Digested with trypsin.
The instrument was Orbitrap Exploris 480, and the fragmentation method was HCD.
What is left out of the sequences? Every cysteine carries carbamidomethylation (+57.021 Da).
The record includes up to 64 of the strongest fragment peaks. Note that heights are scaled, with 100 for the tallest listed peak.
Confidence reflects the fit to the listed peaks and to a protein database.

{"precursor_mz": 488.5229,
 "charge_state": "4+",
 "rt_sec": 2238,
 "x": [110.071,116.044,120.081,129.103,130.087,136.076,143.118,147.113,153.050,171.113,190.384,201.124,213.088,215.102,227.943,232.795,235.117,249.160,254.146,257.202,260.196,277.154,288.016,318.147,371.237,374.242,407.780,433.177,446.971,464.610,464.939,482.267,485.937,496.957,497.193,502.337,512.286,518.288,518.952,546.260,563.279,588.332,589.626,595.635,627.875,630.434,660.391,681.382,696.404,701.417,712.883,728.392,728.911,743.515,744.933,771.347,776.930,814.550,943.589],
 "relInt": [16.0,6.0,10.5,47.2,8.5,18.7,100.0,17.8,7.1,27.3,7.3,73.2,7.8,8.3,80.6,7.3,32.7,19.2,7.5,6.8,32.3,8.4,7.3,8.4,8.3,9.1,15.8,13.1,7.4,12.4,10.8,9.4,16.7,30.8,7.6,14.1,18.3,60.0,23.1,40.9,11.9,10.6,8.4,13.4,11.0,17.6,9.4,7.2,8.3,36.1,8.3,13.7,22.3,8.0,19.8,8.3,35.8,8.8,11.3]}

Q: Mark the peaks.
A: 147.113 (y1+ +K), 374.242 (y3+ +LN), 502.337 (y4+ +K), 630.434 (y5+ +K), 743.515 (y6+ +L), 814.550 (y7+ +A), 407.780 (y7++), 943.589 (y8+ +E), 728.392 (y12++), 485.937 (y12+++), 776.930 (y13++ +P), 518.288 (y13+++), 171.113 (b2+ +AV), 129.103 (y1-H2O+), 130.087 (y1-NH3+), 696.404 (y12-CH4SO++), 744.933 (y13-CH4SO++), 143.118 (a2+), 110.071 (immonium H)

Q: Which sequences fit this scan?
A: AVDIPHM[Oxidation]DIEALKKLNK
Confidence in the match: confident
Alternatives: none

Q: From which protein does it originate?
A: Large ribosomal subunit protein uL1 (Rpl10a, P53026, Mus musculus), residues 79 to 95; the same sequence is also encoded elsewhere (other genes: 2).

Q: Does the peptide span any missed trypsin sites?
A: The count is 2, after K13 and K14.